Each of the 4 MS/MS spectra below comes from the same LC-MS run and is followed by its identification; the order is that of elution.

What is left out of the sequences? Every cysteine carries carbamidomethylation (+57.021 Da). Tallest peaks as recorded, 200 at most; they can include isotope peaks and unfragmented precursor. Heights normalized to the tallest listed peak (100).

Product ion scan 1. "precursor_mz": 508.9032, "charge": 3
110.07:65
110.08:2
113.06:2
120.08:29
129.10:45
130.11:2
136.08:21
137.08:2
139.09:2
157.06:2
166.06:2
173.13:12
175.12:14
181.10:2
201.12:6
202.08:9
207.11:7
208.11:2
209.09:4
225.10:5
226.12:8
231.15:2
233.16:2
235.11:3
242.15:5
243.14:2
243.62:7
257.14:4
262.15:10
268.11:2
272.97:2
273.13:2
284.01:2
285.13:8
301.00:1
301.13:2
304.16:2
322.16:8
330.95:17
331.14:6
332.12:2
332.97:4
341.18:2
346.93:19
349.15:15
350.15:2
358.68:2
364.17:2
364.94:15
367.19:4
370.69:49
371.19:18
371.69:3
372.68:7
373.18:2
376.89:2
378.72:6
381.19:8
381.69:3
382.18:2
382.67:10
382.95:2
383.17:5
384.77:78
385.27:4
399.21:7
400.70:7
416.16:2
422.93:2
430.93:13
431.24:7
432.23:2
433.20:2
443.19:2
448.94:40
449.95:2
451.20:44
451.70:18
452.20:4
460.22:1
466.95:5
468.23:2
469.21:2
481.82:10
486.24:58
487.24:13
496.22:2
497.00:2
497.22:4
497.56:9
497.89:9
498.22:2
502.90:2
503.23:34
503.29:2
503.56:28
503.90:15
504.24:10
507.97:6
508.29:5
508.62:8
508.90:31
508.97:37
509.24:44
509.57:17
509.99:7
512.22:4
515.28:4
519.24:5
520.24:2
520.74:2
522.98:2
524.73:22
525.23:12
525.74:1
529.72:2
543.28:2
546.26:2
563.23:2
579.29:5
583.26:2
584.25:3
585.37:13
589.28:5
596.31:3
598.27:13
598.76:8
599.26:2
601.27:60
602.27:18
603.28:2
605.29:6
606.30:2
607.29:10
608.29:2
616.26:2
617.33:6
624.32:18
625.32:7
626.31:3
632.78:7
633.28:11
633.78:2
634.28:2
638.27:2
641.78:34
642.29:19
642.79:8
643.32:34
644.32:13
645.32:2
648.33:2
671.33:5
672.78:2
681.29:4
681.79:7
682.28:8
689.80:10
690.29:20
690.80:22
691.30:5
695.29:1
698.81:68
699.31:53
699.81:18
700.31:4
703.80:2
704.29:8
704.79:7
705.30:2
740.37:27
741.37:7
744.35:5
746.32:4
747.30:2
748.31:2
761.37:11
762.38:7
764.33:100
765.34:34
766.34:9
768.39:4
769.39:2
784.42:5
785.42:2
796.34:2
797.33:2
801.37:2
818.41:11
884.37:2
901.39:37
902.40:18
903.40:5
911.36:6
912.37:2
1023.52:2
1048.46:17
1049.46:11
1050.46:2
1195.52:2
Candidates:
1) KNSFFHYDSHSR - firm
Modified residues: none | Cleavages seen: 11 of 11 | Order taken from the database: none
Labelled peaks: imm H at 110.07, imm F at 120.08, imm Y at 136.08, imm Y M+1 at 137.08, y1 at 175.12, internal NS at 202.08, internal SF-CO at 207.11, internal SH at 225.10, b2-NH3 at 226.12, internal SF at 235.11, b2 at 243.14, y4^2+ at 243.62, internal FH-CO at 257.14, y2 at 262.15, internal FH at 285.13, internal NSF-H2O at 331.14, internal NSF at 349.15, internal NSF M+1 at 350.15, b6-NH3^2+ at 372.68, b6-NH3^2+ M+1 at 373.18, b6^2+ at 381.19, b6^2+ M+1 at 381.69, y3-NH3 at 382.18, y6^2+ at 382.67, y6^2+ M+1 at 383.17, y3 at 399.21, internal HYD at 416.16, y7^2+ at 451.20, y7^2+ M+1 at 451.70, y7^2+ M+2 at 452.20, b4-NH3 at 460.22, y4-H2O at 468.23, y4-NH3 at 469.21, y4 at 486.24, y4 M+1 at 487.24, internal NSFF at 496.22, prec-H2O^3+ at 502.90, prec-NH3^3+ at 503.23, prec-NH3^3+ M+1 at 503.56, prec-NH3^3+ M+2 at 503.90, prec^3+ at 508.90, prec^3+ M+1 at 509.24, prec^3+ M+2 at 509.57, internal SFFH at 519.24, internal SFFH M+1 at 520.24, y8^2+ at 524.73, y8^2+ M+1 at 525.23, y8^2+ M+2 at 525.74, y5-H2O at 583.26, y5-NH3 at 584.25, y9^2+ at 598.27, y9^2+ M+1 at 598.76, y9^2+ M+2 at 599.26, y5 at 601.27, y5 M+1 at 602.27, b5-H2O at 606.30, b5-NH3 at 607.29, b5-NH3 M+1 at 608.29, b5 at 624.32, b5 M+1 at 625.32, y10-H2O^2+ at 632.78, y10-NH3^2+ at 633.28, y10-NH3^2+ M+1 at 633.78, y10-NH3^2+ M+2 at 634.28, y10^2+ at 641.78, y10^2+ M+1 at 642.29, y10^2+ M+2 at 642.79, y11-H2O^2+ at 689.80, y11-NH3^2+ at 690.29, y11-NH3^2+ M+1 at 690.80, y11-NH3^2+ M+2 at 691.30, y11^2+ at 698.81, y11^2+ M+1 at 699.31, y11^2+ M+2 at 699.81, y11^2+ M+3 at 700.31, b6-NH3 at 744.35, y6-H2O at 746.32, y6-NH3 at 747.30, y6-NH3 M+1 at 748.31, b6 at 761.37, b6 M+1 at 762.38, y6 at 764.33, y6 M+1 at 765.34, y6 M+2 at 766.34, y7-NH3 at 884.37, y7 at 901.39, y7 M+1 at 902.40, y7 M+2 at 903.40, y8 at 1048.46, y8 M+1 at 1049.46, y8 M+2 at 1050.46, y9 at 1195.52

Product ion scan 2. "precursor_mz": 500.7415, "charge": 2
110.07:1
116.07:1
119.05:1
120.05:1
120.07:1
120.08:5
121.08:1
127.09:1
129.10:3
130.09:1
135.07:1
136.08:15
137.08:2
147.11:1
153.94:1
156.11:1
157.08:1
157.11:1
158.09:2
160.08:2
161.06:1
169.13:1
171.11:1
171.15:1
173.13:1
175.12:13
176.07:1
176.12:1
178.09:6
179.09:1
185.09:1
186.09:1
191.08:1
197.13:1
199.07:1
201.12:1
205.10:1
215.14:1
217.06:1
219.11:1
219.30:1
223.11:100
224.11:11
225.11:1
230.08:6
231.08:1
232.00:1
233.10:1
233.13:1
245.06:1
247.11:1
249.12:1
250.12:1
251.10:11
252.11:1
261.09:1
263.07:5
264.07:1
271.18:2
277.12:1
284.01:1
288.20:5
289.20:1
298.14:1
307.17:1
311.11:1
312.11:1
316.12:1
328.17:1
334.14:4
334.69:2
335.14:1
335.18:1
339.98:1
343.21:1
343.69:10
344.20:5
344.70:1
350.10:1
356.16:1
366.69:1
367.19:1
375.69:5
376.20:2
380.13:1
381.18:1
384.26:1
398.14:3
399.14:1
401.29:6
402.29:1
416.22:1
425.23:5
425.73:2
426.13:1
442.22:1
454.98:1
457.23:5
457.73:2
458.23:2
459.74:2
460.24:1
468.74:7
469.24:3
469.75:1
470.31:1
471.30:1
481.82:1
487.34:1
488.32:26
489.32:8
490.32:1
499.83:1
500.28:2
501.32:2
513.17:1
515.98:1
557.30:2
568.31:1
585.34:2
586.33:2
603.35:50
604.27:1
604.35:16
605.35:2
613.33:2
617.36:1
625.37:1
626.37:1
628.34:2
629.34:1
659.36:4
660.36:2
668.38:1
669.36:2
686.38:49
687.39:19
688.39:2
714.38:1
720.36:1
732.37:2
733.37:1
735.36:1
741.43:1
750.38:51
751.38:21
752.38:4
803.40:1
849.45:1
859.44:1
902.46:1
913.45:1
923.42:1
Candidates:
1) SYM(ox)DSLLR - firm
Modified residues: oxidation on M3 | Cleavages seen: 7 of 7 | Order taken from the database: none
Labelled peaks: imm Y at 136.08, imm Y M+1 at 137.08, y1-H2O at 157.11, y1-NH3 at 158.09, internal SL-CO at 173.13, y1 at 175.12, y1 M+1 at 176.12, internal SL at 201.12, a2 at 223.11, a2 M+1 at 224.11, a2 M+2 at 225.11, b2-H2O at 233.10, b2 at 251.10, b2 M+1 at 252.11, internal M(ox)D at 263.07, internal M(ox)D M+1 at 264.07, y2-NH3 at 271.18, y2 at 288.20, y2 M+1 at 289.20, internal YM(ox) at 311.11, internal YM(ox) M+1 at 312.11, b3-CH4SO at 334.14, b3-CH4SO M+1 at 335.14, y6-CH4SO^2+ at 343.69, y6-CH4SO^2+ M+1 at 344.20, y6-CH4SO^2+ M+2 at 344.70, internal M(ox)DS at 350.10, y6-H2O^2+ at 366.69, y6^2+ at 375.69, y6^2+ M+1 at 376.20, b3-H2O at 380.13, y3-NH3 at 384.26, b3 at 398.14, b3 M+1 at 399.14, y3 at 401.29, y3 M+1 at 402.29, y7-CH4SO^2+ at 425.23, y7-CH4SO^2+ M+1 at 425.73, internal YM(ox)D at 426.13, y7^2+ at 457.23, y7^2+ M+1 at 457.73, y7^2+ M+2 at 458.23, prec-CH4SO^2+ at 468.74, prec-CH4SO^2+ M+1 at 469.24, prec-CH4SO^2+ M+2 at 469.75, y4-H2O at 470.31, y4-NH3 at 471.30, y4 at 488.32, y4 M+1 at 489.32, y4 M+2 at 490.32, b4 at 513.17, y5-H2O at 585.34, y5 at 603.35, y5 M+1 at 604.35, y5 M+2 at 605.35, y6-CH4SO at 686.38, y6-CH4SO M+1 at 687.39, y6-CH4SO M+2 at 688.39, y6-H2O at 732.37, y6-H2O M+1 at 733.37, y6 at 750.38, y6 M+1 at 751.38, y6 M+2 at 752.38, y7-CH4SO at 849.45, y7 at 913.45

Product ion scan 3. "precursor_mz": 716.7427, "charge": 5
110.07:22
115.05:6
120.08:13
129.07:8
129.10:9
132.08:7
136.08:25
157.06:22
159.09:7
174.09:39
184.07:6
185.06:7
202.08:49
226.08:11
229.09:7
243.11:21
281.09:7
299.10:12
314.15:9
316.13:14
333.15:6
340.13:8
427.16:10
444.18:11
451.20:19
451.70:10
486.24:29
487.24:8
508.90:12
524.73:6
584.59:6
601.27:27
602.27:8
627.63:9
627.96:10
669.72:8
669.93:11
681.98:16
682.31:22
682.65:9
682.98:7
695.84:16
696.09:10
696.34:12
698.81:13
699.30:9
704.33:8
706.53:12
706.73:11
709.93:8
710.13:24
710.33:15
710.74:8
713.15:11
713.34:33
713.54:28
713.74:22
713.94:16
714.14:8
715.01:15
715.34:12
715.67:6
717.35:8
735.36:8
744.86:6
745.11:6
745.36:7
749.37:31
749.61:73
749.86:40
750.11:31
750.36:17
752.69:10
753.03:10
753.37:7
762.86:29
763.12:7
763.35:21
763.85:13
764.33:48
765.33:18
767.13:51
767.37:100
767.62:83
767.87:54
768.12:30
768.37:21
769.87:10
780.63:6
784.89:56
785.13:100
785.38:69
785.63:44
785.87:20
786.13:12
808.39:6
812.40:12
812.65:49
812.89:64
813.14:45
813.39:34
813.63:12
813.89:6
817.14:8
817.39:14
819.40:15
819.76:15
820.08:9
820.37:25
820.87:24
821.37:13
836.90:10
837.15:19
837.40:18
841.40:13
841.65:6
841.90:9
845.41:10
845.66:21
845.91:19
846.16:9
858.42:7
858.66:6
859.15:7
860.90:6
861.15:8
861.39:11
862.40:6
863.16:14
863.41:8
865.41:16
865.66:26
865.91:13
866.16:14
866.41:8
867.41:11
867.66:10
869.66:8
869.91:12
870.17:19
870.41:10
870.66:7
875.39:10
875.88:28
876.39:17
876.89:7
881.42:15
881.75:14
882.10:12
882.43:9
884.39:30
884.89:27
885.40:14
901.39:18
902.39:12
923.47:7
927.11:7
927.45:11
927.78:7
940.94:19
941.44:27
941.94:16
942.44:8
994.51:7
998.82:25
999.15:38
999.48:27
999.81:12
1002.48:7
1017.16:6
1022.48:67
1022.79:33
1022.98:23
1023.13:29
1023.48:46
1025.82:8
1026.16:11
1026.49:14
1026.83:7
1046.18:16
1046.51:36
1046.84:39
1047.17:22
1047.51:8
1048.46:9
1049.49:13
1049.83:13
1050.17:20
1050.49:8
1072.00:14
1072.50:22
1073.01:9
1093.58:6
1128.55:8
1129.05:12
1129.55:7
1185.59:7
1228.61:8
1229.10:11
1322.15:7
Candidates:
1) NSNQAAGGTHWSLLVYLQDKNSFFHYDSHSR - firm
Modified residues: none | Cleavages seen: 20 of 30 | Order taken from the database: N1-S2, G7-T9, S12-L13, N21-F23, S28-R31
Labelled peaks: imm H at 110.07, imm F at 120.08, imm Y at 136.08, imm W at 159.09, a2 at 174.09, b2-H2O at 184.07, b2-NH3 at 185.06, b2 at 202.08, b3-NH3 at 299.10, internal NQA at 314.15, b3 at 316.13, internal DSH at 340.13, b4-NH3 at 427.16, b4 at 444.18, y7^2+ at 451.20, y7^2+ M+1 at 451.70, y4 at 486.24, y4 M+1 at 487.24, y12^3+ at 508.90, y8^2+ at 524.73, y5 at 601.27, y5 M+1 at 602.27, y15^3+ at 627.63, y15^3+ M+1 at 627.96, y16^3+ at 681.98, y16^3+ M+1 at 682.31, y16^3+ M+2 at 682.65, y16^3+ M+3 at 682.98, y11^2+ at 698.81, prec-NH3^5+ at 713.34, prec-NH3^5+ M+1 at 713.54, prec-NH3^5+ M+2 at 713.74, prec-NH3^5+ M+3 at 713.94, y17^3+ at 715.01, y17^3+ M+1 at 715.34, y17^3+ M+2 at 715.67, y18^3+ at 752.69, y18^3+ M+1 at 753.03, y12^2+ at 762.86, y12^2+ M+1 at 763.35, y12^2+ M+2 at 763.85, y6 at 764.33, y6 M+1 at 765.33, y20^3+ at 819.40, y13^2+ at 820.37, y13^2+ M+1 at 820.87, y13^2+ M+2 at 821.37, y14-H2O^2+ at 875.39, y14-NH3^2+ at 875.88, y14-NH3^2+ M+1 at 876.39, y14-NH3^2+ M+2 at 876.89, y21^3+ at 881.42, y21^3+ M+1 at 881.75, y14^2+ at 884.39, y14^2+ M+1 at 884.89, y14^2+ M+2 at 885.40, y7 at 901.39, y7 M+1 at 902.39, y22^3+ at 927.11, y22^3+ M+1 at 927.45, y22^3+ M+2 at 927.78, y15^2+ at 940.94, y15^2+ M+1 at 941.44, y15^2+ M+2 at 941.94, y15^2+ M+3 at 942.44, y25^3+ at 998.82, y25^3+ M+1 at 999.15, y25^3+ M+2 at 999.48, y25^3+ M+3 at 999.81, y27^3+ at 1046.18, y8 at 1048.46, y17^2+ at 1072.00, y17^2+ M+1 at 1072.50, y17^2+ M+2 at 1073.01, y18^2+ at 1128.55, y18^2+ M+1 at 1129.05, y18^2+ M+2 at 1129.55, y20^2+ at 1228.61, y20^2+ M+1 at 1229.10

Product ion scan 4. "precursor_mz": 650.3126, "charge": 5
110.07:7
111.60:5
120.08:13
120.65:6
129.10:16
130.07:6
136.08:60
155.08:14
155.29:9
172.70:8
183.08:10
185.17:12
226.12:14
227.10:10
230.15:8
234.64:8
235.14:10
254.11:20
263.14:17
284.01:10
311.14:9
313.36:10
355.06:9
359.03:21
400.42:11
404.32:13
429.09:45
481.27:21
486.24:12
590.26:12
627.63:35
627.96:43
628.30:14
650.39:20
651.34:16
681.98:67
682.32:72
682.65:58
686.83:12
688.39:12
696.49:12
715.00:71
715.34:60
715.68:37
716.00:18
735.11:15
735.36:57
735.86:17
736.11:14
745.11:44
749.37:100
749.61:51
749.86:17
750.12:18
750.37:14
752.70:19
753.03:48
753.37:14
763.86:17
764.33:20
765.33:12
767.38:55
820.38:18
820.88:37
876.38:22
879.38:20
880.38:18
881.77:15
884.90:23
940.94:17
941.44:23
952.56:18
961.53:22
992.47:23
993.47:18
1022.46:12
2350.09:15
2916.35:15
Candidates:
1) (pyro)-QAAGGTHWSLLVYLQDKNSFFHYDSHSR - good
Modified residues: cyclisation to pyroglutamate on the N-terminus | Cleavages seen: 11 of 27 | Order taken from the database: Q1-A2, G5-S9, L14-Q15, D16-H22, Y23-D24, S25-R28
Labelled peaks: imm H at 110.07, imm F at 120.08, imm Y at 136.08, a2 at 155.08, b2 at 183.08, a3 at 226.12, b3 at 254.11, b4 at 311.14, y4 at 486.24, y15^3+ at 627.63, y16^3+ at 681.98, y16^3+ M+1 at 682.32, y16^3+ M+2 at 682.65, y17^3+ at 715.00, y17^3+ M+1 at 715.34, y17^3+ M+2 at 715.68, y18^3+ at 752.70, y18^3+ M+1 at 753.03, y18^3+ M+2 at 753.37, y6 at 764.33, y6 M+1 at 765.33, y13^2+ at 820.38, b9 at 879.38, b9 M+1 at 880.38, y15^2+ at 940.94, y15^2+ M+1 at 941.44, b10 at 992.47, b10 M+1 at 993.47, y16^2+ at 1022.46

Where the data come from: The sample is from Homo sapiens. The method of fragmentation was HCD.